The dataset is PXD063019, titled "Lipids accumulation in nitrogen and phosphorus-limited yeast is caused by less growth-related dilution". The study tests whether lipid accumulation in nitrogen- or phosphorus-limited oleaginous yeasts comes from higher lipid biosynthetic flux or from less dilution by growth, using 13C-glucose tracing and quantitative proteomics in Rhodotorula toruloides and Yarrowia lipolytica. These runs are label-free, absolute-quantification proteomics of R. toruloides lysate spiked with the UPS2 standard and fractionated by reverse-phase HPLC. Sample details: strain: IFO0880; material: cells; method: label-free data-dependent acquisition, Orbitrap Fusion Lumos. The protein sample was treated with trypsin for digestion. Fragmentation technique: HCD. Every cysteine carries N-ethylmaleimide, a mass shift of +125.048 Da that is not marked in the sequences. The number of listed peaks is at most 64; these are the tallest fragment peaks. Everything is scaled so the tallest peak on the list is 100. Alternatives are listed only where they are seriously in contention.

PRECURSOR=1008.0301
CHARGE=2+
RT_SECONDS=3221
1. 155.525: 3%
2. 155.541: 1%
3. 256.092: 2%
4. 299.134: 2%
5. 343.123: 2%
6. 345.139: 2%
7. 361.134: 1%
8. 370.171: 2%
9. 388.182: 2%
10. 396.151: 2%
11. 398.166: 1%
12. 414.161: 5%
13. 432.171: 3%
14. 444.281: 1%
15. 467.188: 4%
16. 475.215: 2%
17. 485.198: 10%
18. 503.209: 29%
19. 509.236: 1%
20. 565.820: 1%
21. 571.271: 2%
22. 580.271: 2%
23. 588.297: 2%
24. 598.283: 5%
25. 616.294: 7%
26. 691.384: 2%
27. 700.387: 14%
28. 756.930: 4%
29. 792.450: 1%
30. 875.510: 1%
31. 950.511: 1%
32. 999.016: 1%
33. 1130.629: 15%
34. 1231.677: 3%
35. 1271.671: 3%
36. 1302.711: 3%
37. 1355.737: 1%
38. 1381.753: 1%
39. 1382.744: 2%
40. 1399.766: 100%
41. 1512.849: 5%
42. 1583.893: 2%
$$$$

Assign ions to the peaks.
256.092 b3-18; 343.123 b4-18; 361.134 b4; 414.161 b5-18; 432.171 b5; 444.281 y4; 475.215 a6; 485.198 b6-18; 503.209 b6; 565.820 y11^2; 588.297 a7; 598.283 b7-18; 616.294 b7; 691.384 y14-18^2; 700.387 y14^2; 756.930 y15^2; 792.450 y16^2; 875.510 y8; 950.511 y20^2; 999.016 parent-18^2; 1130.629 y11; 1231.677 y12; 1302.711 y13; 1381.753 y14-18; 1382.744 y14-17; 1399.766 y14; 1512.849 y15; 1583.893 y16

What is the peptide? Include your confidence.
DSASAAIPATPSAGAFRPVTK - 99%

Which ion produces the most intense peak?
The peak at m/z 1399.766 comes from y14, that is, the last 14 residues (PATPSAGAFRPVTK), charge 1+.